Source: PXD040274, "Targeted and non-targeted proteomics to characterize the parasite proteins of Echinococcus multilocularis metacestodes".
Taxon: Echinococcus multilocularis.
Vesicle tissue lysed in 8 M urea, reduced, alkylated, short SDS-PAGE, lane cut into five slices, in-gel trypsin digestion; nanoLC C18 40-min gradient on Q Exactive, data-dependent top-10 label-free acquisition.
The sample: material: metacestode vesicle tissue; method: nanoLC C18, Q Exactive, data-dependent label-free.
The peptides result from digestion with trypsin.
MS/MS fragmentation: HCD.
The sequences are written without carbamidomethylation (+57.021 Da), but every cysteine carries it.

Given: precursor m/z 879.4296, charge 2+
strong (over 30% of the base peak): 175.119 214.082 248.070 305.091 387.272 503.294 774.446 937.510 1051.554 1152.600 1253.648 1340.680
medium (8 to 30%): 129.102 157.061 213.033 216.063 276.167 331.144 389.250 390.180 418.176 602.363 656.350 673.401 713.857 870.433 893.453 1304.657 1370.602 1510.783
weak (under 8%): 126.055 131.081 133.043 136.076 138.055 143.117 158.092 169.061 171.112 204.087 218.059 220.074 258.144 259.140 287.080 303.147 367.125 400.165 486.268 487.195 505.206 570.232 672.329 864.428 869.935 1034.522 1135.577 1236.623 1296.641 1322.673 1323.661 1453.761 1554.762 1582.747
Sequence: SCGLSTTNYTAVNLTR (very high)
Mods: only the fixed ones
Molecular formula: C72H120N22O27S
Monoisotopic mass: 1756.8414 Da
Error: +1.8 ppm
Share of listed intensity explained: 73%
Bonds covered: 14 of 15
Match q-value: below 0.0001
Species: Echinococcus multilocularis
Peak labels: y1 +R 175.119 | y2 +T 276.167 | y3 +L 389.250 | y4 +N 503.294 | y5 +V 602.363 | y6 +A 673.401 | y7 +T 774.446 | y8 +Y 937.510 | y9 +N 1051.554 | y10 +T 1152.600 | y11 +T 1253.648 | y12 +S 1340.680 | y13 +L 1453.761 | y14 +G 1510.783 | b2 +SC 248.070 | b3 +G 305.091 | b4 +L 418.176 | b5 +S 505.206 | y1-NH3 158.092 | y2-NH3 259.140 | y4-NH3 486.268 | y9-NH3 1034.522 | y10-NH3 1135.577 | y11-NH3 1236.623 | y12-H2O 1322.673 | y12-NH3 1323.661 | b3-H2O 287.080 | b4-H2O 400.165 | b5-H2O 487.195 | a2 220.074 | a4 390.180 | internal GL-CO 143.117 | internal GL 171.112 | internal CG 218.059 | internal GLS 258.144 | internal CGL 331.144 | C(cam) immonium 133.043 | Y immonium 136.076